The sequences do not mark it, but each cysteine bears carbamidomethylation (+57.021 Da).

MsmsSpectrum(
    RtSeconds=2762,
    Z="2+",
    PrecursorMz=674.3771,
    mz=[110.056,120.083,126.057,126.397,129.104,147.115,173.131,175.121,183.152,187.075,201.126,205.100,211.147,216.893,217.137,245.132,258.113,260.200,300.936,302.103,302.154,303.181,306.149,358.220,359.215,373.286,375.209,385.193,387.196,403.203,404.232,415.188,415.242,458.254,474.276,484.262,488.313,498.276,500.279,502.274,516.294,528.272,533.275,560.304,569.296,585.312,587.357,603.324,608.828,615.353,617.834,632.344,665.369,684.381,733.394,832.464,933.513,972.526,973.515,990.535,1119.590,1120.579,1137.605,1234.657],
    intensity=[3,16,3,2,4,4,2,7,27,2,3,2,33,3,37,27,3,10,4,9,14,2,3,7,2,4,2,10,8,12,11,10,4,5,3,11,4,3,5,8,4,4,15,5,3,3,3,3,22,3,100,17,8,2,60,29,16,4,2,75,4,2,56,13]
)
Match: IPFGTVTVETQR
Match confidence: 0.99
Mods: none; Elemental formula: C60H98N16O19; Intensity explained: 84%; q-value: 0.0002; Precursor neutral mass: 1346.740 Da
Marked peaks: 175.121 is y1, 303.181 is y2, 404.232 is y3, 533.275 is y4, 632.344 is y5, 733.394 is y6, 832.464 is y7, 933.513 is y8, 990.535 is y9, 1137.605 is y10, 1234.657 is y11, 617.834 is y11++, 211.147 is b2, 358.220 is b3, 415.242 is b4, 516.294 is b5, 615.353 is b6, 458.254 is y8-H2O++, 972.526 is y9-H2O, 973.515 is y9-NH3, 1119.590 is y10-H2O, 1120.579 is y10-NH3, 560.304 is y10-H2O++, 608.828 is y11-H2O++, 498.276 is b5-H2O, 183.152 is a2, 665.369 is parent-H2O++, 173.131 is internal TV-CO, 201.126 is internal TV, 205.100 is internal FG, 217.137 is internal PF-CO, 245.132 is internal PF, 302.154 is internal PFG, 306.149 is internal FGT, 403.203 is internal PFGT, 502.274 is internal PFGTV, 603.324 is internal PFGTVT, 120.083 is imm F

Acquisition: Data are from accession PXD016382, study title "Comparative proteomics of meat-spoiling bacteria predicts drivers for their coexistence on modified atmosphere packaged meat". Sample details: material: bacterial cells; medium: meat simulation medium; time: exponential growth phase. Protein cleavage by trypsin. Acquisition details: instrument Q Exactive HF-X, fragmentation HCD.